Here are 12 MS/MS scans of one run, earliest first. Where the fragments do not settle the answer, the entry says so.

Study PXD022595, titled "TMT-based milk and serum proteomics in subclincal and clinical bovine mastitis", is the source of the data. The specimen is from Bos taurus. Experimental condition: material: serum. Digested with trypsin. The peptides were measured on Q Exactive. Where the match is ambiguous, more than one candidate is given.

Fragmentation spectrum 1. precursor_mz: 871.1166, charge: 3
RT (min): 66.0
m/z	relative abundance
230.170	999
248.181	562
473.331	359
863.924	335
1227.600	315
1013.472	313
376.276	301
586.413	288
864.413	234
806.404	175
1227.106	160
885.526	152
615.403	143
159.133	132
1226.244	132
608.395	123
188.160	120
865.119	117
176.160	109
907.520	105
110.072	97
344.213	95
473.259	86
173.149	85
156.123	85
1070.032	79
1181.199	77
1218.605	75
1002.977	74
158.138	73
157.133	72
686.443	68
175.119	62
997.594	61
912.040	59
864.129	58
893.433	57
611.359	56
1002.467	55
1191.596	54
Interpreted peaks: none
Ranked matches: unassigned

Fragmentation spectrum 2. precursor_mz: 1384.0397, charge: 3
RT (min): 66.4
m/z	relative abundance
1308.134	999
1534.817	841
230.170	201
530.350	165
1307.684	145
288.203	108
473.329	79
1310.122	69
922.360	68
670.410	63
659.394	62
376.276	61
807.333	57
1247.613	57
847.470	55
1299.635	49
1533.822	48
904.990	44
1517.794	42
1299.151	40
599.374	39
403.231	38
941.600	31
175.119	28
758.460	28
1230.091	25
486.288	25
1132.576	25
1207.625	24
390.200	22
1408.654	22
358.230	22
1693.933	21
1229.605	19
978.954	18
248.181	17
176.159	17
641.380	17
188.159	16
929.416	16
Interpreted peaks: 230.170 -> intact tag, 530.350 -> y3, 473.329 -> y2, 659.394 -> y4, 376.276 -> y1, 847.470 -> y11²⁺, 904.990 -> y12²⁺, 758.460 -> y5, 1207.625 -> y9, 1693.933 -> y11, 641.380 -> y4-H2O
Ranked matches:
  [TMT6plex]-TVMEN[Ammonia-loss]FVAFVGK[TMT6plex]C[Carbamidomethyl]C[Carbamidomethyl]AADDK[TMT6plex]EAC[Carbamidomethyl]FAVEGPK[TMT6plex], speculative

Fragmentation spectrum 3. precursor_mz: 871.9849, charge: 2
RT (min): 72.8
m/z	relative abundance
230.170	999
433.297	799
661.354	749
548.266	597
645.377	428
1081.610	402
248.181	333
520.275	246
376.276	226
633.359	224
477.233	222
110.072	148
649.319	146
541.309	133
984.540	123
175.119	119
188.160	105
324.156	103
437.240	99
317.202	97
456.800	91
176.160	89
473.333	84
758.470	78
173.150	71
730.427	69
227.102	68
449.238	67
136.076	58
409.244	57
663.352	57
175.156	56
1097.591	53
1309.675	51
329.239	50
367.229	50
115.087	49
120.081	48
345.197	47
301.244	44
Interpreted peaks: 230.170 -> intact tag, 433.297 -> y2, 661.354 -> b4, 548.266 -> b3, 645.377 -> y4, 1081.610 -> y8, 520.275 -> a3, 376.276 -> y1, 633.359 -> a4, 477.233 -> b2, 649.319 -> internal PPELPN[Deamidated], 541.309 -> y8²⁺, 324.156 -> internal PPE, 437.240 -> internal LPPE, 317.202 -> b1, 227.102 -> internal PE, 449.238 -> a2, 1097.591 -> b8, 1309.675 -> b10
Ranked matches:
  [TMT6plex]-SC[Carbamidomethyl]ALPPELPN[Deamidated]GK[TMT6plex] with an M+1 precursor, good

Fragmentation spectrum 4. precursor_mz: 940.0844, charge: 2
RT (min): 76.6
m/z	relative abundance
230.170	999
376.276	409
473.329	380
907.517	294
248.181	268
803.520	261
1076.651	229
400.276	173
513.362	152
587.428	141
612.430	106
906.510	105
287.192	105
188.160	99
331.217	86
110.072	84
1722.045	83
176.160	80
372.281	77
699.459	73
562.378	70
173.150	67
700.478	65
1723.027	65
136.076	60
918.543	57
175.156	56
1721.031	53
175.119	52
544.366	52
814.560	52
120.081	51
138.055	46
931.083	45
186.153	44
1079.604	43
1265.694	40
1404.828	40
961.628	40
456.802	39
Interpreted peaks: 230.170 -> intact tag, 376.276 -> y1, 803.520 -> y6, 1076.651 -> b5, 587.428 -> b1, 562.378 -> y3, 918.543 -> y7, 544.366 -> y3-H2O, 814.560 -> b3, 120.081 -> F immonium, 931.083 -> precursor-H2O²⁺, 1404.828 -> b9, 961.628 -> b4
Ranked matches:
  [TMT6plex]-K[TMT6plex]LNFN[Deamidated]AGLSVK[TMT6plex], firm

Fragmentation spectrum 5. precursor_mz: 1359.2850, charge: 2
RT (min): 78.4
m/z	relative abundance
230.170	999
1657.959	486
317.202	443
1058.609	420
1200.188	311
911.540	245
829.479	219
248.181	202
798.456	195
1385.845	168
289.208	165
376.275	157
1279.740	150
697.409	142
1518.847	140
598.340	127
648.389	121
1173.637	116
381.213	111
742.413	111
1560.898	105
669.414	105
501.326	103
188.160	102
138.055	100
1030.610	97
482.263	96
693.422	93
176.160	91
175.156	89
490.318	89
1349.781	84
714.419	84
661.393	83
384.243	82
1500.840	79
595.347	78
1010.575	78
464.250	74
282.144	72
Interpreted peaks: 230.170 -> intact tag, 1657.959 -> y11, 317.202 -> b1, 1058.609 -> b8, 1200.188 -> y18²⁺, 911.540 -> b7, 829.479 -> y11²⁺, 798.456 -> b6, 289.208 -> a1, 376.275 -> y1, 697.409 -> b5, 598.340 -> b4, 648.389 -> y4, 381.213 -> internal PPSV, 1560.898 -> y10, 669.414 -> a5, 1030.610 -> a8, 482.263 -> internal PPSVT, 490.318 -> y2, 595.347 -> internal PPSVTL, 282.144 -> internal PPS
Ranked matches:
  [TMT6plex]-SPPSVTLFPPSK[TMT6plex]EELSANK[TMT6plex] with an M+2 precursor, firm

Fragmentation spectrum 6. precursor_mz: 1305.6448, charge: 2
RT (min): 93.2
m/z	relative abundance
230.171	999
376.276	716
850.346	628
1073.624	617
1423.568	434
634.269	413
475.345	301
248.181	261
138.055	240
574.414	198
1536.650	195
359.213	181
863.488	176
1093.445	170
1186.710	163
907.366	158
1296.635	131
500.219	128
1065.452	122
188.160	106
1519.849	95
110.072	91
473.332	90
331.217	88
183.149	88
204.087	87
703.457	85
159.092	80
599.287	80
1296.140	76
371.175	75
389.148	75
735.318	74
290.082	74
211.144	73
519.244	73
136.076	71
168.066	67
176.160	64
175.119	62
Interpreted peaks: 230.171 -> intact tag, 376.276 -> y1, 850.346 -> b5, 1073.624 -> y7, 1423.568 -> b10, 634.269 -> b3, 475.345 -> y2, 574.414 -> y3, 1536.650 -> b11, 359.213 -> b1, 863.488 -> y5, 1093.445 -> b7, 1186.710 -> y8, 907.366 -> b6, 1296.635 -> precursor-NH3²⁺, 500.219 -> internal PIC[Carbamidomethyl]E, 1065.452 -> a7, 331.217 -> a1, 183.149 -> internal IP-CO, 703.457 -> y4, 159.092 -> W immonium, 599.287 -> internal PIC[Carbamidomethyl]EV, 1296.140 -> precursor-H2O²⁺, 371.175 -> internal PIC[Carbamidomethyl], 389.148 -> internal C[Carbamidomethyl]EV, 735.318 -> b4, 290.082 -> internal C[Carbamidomethyl]E, 211.144 -> internal IP, 519.244 -> b2
Ranked matches:
  [TMT6plex]-EC[Carbamidomethyl]DTN[Deamidated]GWTNDIPIC[Carbamidomethyl]EVVK[TMT6plex] with an M+1 precursor, good

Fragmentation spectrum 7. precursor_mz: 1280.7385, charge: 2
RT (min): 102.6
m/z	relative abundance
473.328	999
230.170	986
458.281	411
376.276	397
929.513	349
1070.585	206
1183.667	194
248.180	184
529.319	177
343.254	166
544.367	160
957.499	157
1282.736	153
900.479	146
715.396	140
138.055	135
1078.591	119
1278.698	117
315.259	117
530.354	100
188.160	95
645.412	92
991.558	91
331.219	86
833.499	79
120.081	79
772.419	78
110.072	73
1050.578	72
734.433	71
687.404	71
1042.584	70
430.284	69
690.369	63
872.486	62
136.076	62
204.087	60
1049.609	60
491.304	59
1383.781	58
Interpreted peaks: 230.170 -> intact tag, 376.276 -> y1, 343.254 -> b1, 315.259 -> a1, 120.081 -> F immonium, 110.072 -> H immonium, 734.433 -> b4, 136.076 -> Y immonium, 1049.609 -> y8
Ranked matches:
  [TMT6plex]-LYLDHNLVAAVAPGAFLGMK[TMT6plex] with an M+2 precursor, tentative
  [TMT6plex]-ISPESSLYK[TMT6plex]SLISGFDK[TMT6plex] with an M+2 precursor, speculative
More than one peptide fits the precursor and some of the fragments.

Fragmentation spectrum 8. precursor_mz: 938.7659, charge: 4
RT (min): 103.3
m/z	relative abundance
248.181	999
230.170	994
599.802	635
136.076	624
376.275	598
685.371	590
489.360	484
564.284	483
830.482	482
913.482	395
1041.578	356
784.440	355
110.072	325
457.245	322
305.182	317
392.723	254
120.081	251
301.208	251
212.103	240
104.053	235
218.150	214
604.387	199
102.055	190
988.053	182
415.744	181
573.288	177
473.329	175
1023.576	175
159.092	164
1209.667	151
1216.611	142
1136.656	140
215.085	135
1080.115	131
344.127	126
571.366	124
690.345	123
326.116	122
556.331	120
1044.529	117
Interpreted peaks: 230.170 -> intact tag, 376.275 -> y1, 830.482 -> y6, 120.081 -> F immonium, 301.208 -> b1, 104.053 -> M immonium, 102.055 -> E immonium, 415.744 -> y6²⁺, 473.329 -> y2
Ranked matches:
  [TMT6plex]-AESM[Oxidation]LQQADK[TMT6plex]LGC[Carbamidomethyl]RQFVTPADVVSGNPK[TMT6plex] with an M+2 precursor, speculative
  [TMT6plex]-EDTIESLLAAAC[Carbamidomethyl]LLQLTQVIEVC[Carbamidomethyl]SNFLIK[TMT6plex] with an M+2 precursor, speculative
More than one peptide fits the precursor and some of the fragments.

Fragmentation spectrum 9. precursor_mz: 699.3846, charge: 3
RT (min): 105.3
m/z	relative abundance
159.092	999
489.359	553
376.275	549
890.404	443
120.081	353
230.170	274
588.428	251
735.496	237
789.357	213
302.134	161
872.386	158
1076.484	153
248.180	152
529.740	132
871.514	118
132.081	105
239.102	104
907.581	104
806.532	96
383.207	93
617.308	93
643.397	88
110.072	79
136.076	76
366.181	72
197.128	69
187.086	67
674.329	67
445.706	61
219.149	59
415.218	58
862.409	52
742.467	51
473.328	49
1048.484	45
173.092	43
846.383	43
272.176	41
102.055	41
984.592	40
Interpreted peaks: 159.092 -> W immonium, 489.359 -> y2, 376.275 -> y1, 890.404 -> b7, 120.081 -> F immonium, 230.170 -> intact tag, 588.428 -> y3, 735.496 -> y4, 789.357 -> b6, 872.386 -> b7-H2O, 1076.484 -> b8, 907.581 -> y6, 806.532 -> y5, 617.308 -> b4, 674.329 -> b5, 862.409 -> a7, 1048.484 -> a8, 173.092 -> internal TA, 102.055 -> E immonium
Ranked matches:
  [TMT6plex]-GNSEGN[Deamidated]TWLTAFVLK[TMT6plex], firm

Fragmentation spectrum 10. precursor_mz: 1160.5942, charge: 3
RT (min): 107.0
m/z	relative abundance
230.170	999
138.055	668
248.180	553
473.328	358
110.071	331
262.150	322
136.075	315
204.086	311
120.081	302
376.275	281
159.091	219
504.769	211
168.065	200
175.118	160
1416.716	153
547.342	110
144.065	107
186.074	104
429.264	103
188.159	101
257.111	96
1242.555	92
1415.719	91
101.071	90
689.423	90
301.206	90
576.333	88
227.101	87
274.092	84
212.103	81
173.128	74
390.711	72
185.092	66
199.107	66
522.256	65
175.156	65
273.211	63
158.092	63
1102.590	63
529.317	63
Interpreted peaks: 230.170 -> intact tag, 136.075 -> Y immonium, 120.081 -> F immonium, 175.118 -> y1, 1416.716 -> b11-NH3 M+1, 429.264 -> b2, 1242.555 -> y9, 1415.719 -> b11-NH3, 101.071 -> Q immonium, 301.206 -> b1, 576.333 -> b3, 273.211 -> a1, 158.092 -> y1-NH3
Ranked matches:
  [TMT6plex]-AQFILQGDAC[Carbamidomethyl]VK[TMT6plex]AFLDC[Carbamidomethyl]C[Carbamidomethyl]EYITQLR with an M+2 precursor, good

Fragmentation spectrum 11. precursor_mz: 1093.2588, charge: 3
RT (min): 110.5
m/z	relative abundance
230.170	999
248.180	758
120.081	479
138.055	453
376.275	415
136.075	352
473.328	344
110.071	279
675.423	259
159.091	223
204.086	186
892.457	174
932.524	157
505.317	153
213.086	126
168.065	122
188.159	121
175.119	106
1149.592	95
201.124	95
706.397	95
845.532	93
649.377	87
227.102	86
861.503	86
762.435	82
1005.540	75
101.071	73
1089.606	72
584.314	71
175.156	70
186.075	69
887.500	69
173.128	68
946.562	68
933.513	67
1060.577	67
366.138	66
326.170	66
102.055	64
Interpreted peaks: 230.170 -> intact tag, 120.081 -> F immonium, 376.275 -> y1, 932.524 -> y7, 505.317 -> y2, 649.377 -> y4, 861.503 -> b7, 762.435 -> b6, 1089.606 -> b9, 1060.577 -> y9, 326.170 -> internal PDL, 102.055 -> E immonium
Ranked matches:
  [TMT6plex]-FGSAVAVLDFNVDGVPDLAVGAPSVGSEK[TMT6plex] with an M+2 precursor, good
  [TMT6plex]-FGSAVAVLDFN[Deamidated]VDGVPDLAVGAPSVGSEK[TMT6plex] with an M+1 precursor, speculative
The 1 Da shift has two readings: isotope or deamidation.

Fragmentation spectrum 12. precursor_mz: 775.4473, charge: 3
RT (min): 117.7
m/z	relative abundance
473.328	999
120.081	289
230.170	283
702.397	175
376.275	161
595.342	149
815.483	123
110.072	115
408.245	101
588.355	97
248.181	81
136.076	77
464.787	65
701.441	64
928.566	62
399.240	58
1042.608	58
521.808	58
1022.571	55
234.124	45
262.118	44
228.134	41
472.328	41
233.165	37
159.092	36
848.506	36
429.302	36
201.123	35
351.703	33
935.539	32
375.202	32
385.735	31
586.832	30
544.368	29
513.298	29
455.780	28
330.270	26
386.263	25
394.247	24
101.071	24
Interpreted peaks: 473.328 -> y2, 120.081 -> F immonium, 230.170 -> intact tag, 702.397 -> b5, 376.275 -> y1, 595.342 -> b9²⁺, 815.483 -> b6, 408.245 -> b6²⁺, 588.355 -> y3, 464.787 -> b7²⁺, 701.441 -> y4, 928.566 -> b7, 399.240 -> b6-H2O²⁺, 1042.608 -> b8, 521.808 -> b8²⁺, 1022.571 -> y7, 234.124 -> internal NF-CO, 262.118 -> internal NF, 228.134 -> internal LN, 848.506 -> y5, 429.302 -> b2, 201.123 -> internal LS, 351.703 -> b5²⁺, 935.539 -> y6, 375.202 -> internal LNF, 586.832 -> b9-NH3²⁺, 513.298 -> b8-NH3²⁺, 455.780 -> b7-H2O²⁺, 330.270 -> a1
Ranked matches:
  K[TMT6plex]AGTDLLNFLSSFIDPK[TMT6plex], good
  [TMT6plex]-KAGTDLLNFLSSFIDPK[TMT6plex], speculative
Localization is not certain.